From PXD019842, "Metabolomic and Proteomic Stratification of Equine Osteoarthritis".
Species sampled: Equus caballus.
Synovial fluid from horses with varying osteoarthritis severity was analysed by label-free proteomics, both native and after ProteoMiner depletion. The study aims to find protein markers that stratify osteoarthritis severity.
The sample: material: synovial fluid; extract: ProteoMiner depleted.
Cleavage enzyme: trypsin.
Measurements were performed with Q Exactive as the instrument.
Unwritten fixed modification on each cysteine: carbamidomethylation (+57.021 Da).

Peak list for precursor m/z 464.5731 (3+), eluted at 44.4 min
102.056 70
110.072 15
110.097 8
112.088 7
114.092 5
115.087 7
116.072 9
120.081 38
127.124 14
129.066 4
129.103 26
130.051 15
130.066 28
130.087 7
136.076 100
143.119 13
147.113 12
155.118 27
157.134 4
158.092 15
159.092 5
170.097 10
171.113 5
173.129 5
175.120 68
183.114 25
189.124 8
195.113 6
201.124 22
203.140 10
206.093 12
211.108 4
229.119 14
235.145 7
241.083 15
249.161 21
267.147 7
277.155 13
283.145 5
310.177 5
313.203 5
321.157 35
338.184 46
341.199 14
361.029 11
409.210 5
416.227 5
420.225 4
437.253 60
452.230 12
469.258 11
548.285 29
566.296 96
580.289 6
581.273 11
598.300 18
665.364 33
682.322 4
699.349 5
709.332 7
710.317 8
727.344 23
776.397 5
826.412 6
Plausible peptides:
* [+26.0157]-KWQEEVEVYR (confidence 90%)
Calculated mass: 1390.6881 Da; Error: +6.7 ppm; Matched intensity: 68%; Bond coverage: 9 of 9; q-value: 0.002; Protein's organism: Equus caballus; Precursor neutral mass: 1390.697 Da
Peaks accounted for:
102.056  immonium E
112.088  immonium R-17
127.124  a1
136.076  immonium Y
155.118  b1
158.092  y1-17
159.092  immonium W
175.120  y1
201.124  internal EV-28
211.108  internal EV-18
229.119  internal EV
313.203  a2
321.157  y2-17
338.184  y2
341.199  b2
420.225  y3-17
437.253  y3
452.230  b3-17
469.258  b3
548.285  y4-18
566.296  y4
580.289  b4-18
581.273  b4-17
598.300  b4
665.364  y5
699.349  a5
709.332  b5-18
710.317  b5-17
727.344  b5
776.397  y6-18
826.412  b6